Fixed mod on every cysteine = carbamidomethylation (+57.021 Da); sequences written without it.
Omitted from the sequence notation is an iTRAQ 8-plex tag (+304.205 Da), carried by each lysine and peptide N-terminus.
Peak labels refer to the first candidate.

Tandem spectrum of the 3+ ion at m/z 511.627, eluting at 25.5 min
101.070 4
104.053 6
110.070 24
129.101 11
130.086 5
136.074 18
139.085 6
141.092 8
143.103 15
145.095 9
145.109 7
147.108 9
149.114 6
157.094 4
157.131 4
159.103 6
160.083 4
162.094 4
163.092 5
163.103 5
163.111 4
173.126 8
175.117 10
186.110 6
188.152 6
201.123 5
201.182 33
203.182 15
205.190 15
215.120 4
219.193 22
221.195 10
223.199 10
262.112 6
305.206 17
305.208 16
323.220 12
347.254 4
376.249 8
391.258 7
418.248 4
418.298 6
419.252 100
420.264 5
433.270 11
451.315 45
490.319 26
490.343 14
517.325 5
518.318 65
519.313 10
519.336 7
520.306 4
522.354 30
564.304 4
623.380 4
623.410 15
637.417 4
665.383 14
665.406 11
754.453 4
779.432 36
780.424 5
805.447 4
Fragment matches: 451.315 y1 +K, 522.354 y2 +A, 623.410 y3 +T, 754.453 y4 +M, 419.252 b1 +N, 518.318 b2 +V, 665.383 b3 +F, 779.432 b4 +N, 391.258 a1, 490.319 a2, 104.053 imm(M), 305.208 cleaved tag
Shortlist:
* NVFNMTAK (confident, 99%)
Formula: C54[13C]14H113N17[15N]2O18S
Theoretical neutral mass: 1531.8642 Da
Matched intensity: 45%
Cleavages seen: 7 of 7
Organism: Felis catus
Neutral mass: 1531.859 Da
Order not shown by the fragments: none

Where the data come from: Source species: Felis catus. Sample conditions: time: 7 days post-infection. Proteolysis: trypsin. Recorded on TripleTOF 5600.